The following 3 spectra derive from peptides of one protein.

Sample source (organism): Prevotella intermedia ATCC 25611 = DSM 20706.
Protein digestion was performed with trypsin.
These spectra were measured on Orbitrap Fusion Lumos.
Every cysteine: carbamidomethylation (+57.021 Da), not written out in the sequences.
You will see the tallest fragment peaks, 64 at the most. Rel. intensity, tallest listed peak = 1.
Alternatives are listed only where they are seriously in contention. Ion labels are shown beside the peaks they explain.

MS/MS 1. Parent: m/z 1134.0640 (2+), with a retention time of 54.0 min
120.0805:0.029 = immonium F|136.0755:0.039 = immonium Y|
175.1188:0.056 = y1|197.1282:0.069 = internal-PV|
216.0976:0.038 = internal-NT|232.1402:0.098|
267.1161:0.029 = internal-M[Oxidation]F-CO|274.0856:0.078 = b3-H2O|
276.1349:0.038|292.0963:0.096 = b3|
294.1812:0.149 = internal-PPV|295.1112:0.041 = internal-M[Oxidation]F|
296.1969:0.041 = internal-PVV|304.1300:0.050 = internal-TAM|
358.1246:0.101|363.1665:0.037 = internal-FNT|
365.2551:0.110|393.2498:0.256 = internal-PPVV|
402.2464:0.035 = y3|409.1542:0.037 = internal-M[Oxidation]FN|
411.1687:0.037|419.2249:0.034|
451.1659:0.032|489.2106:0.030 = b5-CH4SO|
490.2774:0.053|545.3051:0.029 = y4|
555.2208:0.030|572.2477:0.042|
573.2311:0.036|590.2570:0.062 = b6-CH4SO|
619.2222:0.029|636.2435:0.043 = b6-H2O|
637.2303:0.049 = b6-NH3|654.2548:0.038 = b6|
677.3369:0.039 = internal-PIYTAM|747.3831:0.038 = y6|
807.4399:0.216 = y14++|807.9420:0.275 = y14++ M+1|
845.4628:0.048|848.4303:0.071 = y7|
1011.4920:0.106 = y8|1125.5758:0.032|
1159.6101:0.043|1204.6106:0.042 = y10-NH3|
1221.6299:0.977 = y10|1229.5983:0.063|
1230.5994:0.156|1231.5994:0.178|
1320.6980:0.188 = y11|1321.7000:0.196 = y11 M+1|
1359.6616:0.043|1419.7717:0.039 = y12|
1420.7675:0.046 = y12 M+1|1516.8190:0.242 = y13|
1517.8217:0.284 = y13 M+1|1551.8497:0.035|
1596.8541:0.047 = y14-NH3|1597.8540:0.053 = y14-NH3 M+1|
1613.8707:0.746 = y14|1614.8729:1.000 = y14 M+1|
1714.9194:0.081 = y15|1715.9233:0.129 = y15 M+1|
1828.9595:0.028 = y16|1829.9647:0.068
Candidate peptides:
1) GSM[Oxidation]FNTPPVVPIYTAME[Methyl]NLR	90%

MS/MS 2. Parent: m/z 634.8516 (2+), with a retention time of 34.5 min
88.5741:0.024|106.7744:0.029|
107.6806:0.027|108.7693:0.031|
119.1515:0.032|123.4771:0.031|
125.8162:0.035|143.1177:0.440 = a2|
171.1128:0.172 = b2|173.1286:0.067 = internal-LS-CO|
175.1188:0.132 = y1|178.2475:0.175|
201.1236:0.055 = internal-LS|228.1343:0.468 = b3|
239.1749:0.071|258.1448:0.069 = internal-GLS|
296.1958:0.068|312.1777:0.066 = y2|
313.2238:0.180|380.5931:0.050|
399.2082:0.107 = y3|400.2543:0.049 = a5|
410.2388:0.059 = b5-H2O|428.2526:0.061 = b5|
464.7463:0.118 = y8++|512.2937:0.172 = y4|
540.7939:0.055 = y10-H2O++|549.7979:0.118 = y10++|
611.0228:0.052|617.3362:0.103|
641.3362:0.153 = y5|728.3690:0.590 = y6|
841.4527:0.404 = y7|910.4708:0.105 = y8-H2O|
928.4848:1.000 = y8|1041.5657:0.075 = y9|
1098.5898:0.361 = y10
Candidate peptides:
1) GIGLSLSEISHR	99%

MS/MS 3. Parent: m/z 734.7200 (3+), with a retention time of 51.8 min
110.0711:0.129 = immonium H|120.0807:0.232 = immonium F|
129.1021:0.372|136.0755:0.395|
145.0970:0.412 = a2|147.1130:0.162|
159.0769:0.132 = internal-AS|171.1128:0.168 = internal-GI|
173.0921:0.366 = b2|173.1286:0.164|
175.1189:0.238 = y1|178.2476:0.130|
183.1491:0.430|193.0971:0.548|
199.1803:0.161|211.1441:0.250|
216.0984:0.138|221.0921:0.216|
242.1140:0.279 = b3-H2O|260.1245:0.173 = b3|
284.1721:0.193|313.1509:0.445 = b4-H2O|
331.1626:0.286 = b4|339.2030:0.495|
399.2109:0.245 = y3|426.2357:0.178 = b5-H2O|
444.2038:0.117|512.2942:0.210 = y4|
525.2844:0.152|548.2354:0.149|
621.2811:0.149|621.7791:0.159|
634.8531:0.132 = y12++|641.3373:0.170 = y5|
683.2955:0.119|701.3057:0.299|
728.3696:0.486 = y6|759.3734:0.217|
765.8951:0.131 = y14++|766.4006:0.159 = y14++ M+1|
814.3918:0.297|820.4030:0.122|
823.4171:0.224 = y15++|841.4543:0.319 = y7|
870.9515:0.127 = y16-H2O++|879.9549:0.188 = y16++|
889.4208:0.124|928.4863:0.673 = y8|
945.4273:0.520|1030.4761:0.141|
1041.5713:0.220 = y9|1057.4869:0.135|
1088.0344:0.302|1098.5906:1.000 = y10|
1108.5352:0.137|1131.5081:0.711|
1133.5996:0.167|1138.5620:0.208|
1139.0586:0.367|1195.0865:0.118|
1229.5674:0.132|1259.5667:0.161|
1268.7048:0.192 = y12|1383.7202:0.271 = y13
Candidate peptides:
1) TASAILDFN[Deamidated]GIGLSLSEISHR	99%

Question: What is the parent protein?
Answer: Phosphoserine aminotransferase (serC, A0A2D3L5L3).

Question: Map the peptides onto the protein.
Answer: TASAILDFNGIGLSLSEISHR (21-41), GIGLSLSEISHR (30-41), GSMFNTPPVVPIYTAMENLR (227-246).

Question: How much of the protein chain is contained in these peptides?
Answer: In residues: 41 of 356, or 12%.